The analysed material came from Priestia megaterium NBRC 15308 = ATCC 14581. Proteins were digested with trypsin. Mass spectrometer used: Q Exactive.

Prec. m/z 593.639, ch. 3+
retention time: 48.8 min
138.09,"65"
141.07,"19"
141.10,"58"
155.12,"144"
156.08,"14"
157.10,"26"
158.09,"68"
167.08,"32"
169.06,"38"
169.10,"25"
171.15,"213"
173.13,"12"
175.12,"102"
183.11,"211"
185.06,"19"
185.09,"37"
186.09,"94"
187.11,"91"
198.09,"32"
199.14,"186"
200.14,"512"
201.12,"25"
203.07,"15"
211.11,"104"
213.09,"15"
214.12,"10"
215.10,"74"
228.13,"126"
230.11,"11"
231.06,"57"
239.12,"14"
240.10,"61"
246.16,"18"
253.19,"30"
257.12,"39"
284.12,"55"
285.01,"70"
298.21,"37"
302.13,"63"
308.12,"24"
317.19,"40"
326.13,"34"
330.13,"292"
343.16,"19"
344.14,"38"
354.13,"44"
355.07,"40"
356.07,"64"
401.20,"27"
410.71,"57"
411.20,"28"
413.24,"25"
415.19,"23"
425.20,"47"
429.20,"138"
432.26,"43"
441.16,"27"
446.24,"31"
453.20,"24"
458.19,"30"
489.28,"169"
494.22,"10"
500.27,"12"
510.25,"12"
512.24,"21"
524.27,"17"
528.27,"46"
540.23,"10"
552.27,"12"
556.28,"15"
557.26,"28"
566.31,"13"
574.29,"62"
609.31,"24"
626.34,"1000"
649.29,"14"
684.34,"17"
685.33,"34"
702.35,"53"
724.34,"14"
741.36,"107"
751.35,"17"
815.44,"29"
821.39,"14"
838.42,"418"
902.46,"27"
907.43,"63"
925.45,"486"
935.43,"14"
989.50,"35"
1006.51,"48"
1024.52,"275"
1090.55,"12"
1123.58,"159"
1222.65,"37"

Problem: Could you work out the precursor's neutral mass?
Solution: A neutral mass of 1777.895 Da follows from (m/z − 1.00728) × 3.

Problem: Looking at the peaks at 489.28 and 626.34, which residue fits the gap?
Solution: Gap: 137.06 | Match: histidine (H) | Residue mass: 137.06

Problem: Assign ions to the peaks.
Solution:
175.12: y1
432.26: y4
489.28: y5
626.34: y6
741.36: y7
838.42: y8
925.45: y9
1024.52: y10
1123.58: y11
1222.65: y12
228.13: b2
343.16: b3
458.19: b4
158.09: y1-NH3
609.31: y6-NH3
724.34: y7-NH3
821.39: y8-NH3
410.71: y8-H2O++
411.20: y8-NH3++
907.43: y9-H2O
1006.51: y10-H2O
211.11: b2-NH3
326.13: b3-NH3
441.16: b4-NH3
540.23: b5-NH3
200.14: a2
157.10: int(GV)
167.08: int(SP-H2O)
169.10: int(VS-H2O)
171.15: int(VV-CO)
173.13: int(VT-CO)
183.11: int(VT-H2O)
185.09: int(SP)
187.11: int(VS)
199.14: int(VV)
201.12: int(VT)
203.07: int(DD-CO)
213.09: int(PD)
214.12: int(GGV)
215.10: int(DV)
231.06: int(DD)
298.21: int(VVV)
330.13: int(DDV)
344.14: int(LDD)
413.24: int(DVVV)
429.20: int(DDVV)

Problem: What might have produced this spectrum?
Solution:
1. NLDDVVVVSPDHGGVTR | firm

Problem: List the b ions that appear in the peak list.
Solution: b2, b3 and b4.

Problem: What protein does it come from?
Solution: Ribose-phosphate pyrophosphokinase (prs, A0A0B6AMN9), residues 165 to 181.

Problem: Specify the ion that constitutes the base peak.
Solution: m/z 626.34 is assigned as y6, that is, the last 6 residues (HGGVTR), charge 1+.

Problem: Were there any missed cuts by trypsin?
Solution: No missed sites.